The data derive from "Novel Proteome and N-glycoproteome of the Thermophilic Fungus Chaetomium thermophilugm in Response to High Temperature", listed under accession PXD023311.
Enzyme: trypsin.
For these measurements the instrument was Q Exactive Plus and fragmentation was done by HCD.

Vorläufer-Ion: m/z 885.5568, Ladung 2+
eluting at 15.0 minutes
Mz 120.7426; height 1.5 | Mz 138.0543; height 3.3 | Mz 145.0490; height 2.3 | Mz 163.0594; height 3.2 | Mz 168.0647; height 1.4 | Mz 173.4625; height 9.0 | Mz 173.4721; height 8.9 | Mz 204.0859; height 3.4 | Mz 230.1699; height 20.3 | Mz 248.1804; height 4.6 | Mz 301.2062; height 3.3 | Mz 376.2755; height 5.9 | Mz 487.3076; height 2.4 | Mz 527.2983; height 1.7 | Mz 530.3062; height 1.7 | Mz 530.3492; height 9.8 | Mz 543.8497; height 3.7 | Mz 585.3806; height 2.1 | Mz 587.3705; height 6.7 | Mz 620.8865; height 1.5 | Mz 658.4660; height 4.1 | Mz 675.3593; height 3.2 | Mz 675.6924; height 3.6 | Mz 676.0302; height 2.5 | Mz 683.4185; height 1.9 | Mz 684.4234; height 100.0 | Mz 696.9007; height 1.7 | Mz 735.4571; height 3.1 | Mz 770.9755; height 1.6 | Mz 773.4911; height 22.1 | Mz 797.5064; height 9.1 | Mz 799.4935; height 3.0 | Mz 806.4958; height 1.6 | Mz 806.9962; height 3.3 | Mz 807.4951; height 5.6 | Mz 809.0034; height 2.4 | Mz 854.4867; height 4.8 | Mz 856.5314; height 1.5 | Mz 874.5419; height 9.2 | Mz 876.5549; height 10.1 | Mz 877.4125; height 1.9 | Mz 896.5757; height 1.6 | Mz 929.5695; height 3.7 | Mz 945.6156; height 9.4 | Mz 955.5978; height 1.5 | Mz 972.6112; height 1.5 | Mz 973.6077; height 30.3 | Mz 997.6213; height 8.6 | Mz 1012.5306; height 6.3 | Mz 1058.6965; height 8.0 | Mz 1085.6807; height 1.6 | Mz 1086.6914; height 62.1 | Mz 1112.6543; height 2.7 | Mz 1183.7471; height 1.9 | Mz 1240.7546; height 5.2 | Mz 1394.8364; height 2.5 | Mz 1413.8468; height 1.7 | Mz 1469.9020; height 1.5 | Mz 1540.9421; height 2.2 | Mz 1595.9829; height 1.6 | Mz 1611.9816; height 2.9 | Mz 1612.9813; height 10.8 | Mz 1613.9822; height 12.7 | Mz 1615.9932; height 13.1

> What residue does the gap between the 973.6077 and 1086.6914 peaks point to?
The gap equals 113.0837 and corresponds to leucine or isoleucine (L/I), which has a residue mass of 113.0841.

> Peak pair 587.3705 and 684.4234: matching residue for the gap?
They sit 97.0529 apart, and that matches proline (P) (residue mass 97.0528).

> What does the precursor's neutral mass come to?
1769.099 Da, the result of (m/z minus 1.00728) times 2.

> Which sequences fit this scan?
1. [TMT6plex]-AK[TMT6plex]DTVIPGPGK[TMT6plex] (firm)

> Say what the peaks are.
m/z 376.2755: y1
m/z 530.3492: y3
m/z 587.3705: y4
m/z 684.4234: y5
m/z 797.5064: y6
m/z 896.5757: y7
m/z 997.6213: y8
m/z 1112.6543: y9
m/z 1469.9020: y10
m/z 735.4571: y10^2+
m/z 301.2062: b1
m/z 658.4660: b2
m/z 773.4911: b3
m/z 874.5419: b4
m/z 973.6077: b5
m/z 487.3076: b5^2+
m/z 1086.6914: b6
m/z 543.8497: b6^2+
m/z 1183.7471: b7
m/z 1240.7546: b8
m/z 620.8865: b8^2+
m/z 1394.8364: b10
m/z 856.5314: b4-H2O
m/z 955.5978: b5-H2O
m/z 945.6156: a5
m/z 1058.6965: a6
m/z 876.5549: precursor-H2O^2+
m/z 230.1699: whole tag

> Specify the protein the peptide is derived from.
Isocitrate dehydrogenase [NADP] (CTHT_0046180, G0S9K2, Chaetomium thermophilum), residues 210 to 220.